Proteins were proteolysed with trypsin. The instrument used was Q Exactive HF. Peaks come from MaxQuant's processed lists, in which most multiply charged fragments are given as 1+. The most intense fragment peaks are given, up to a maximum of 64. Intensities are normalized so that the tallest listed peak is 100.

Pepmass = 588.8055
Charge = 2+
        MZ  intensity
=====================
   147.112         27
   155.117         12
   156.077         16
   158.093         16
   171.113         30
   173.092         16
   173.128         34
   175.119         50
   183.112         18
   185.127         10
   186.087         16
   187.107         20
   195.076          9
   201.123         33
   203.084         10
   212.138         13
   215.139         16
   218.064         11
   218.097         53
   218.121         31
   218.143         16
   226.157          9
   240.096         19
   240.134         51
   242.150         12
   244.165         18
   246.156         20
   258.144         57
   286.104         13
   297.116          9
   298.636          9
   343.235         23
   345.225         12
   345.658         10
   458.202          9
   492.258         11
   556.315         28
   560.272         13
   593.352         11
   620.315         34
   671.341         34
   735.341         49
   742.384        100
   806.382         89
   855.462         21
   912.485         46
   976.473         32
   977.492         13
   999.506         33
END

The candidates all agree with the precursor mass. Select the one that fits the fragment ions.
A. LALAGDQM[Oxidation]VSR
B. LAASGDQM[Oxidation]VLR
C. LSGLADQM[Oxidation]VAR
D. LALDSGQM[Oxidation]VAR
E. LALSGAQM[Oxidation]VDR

C, which is LSGLADQM[Oxidation]VAR. Looking at matched b and y ions, we get 2 for A, 2 for B, 10 for C, 6 for D and 3 for E.

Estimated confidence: 0.99
Fragment ions: {"y1": 175.119, "y2": 246.156, "y3": 345.225, "y4": 492.258, "y5": 620.315, "y6": 735.341, "y7": 806.382, "y9": 976.473, "b2": 201.123, "b3": 258.144, "y1-NH3": 158.093, "y5-CH4SO": 556.315, "y6-CH4SO": 671.341, "y7-CH4SO": 742.384, "y8-CH4SO": 855.462, "y9-CH4SO": 912.485, "b2-H2O": 183.112, "b3-H2O": 240.134, "a2": 173.128, "internal GL": 171.113, "internal LA": 185.127, "internal GLA": 242.150}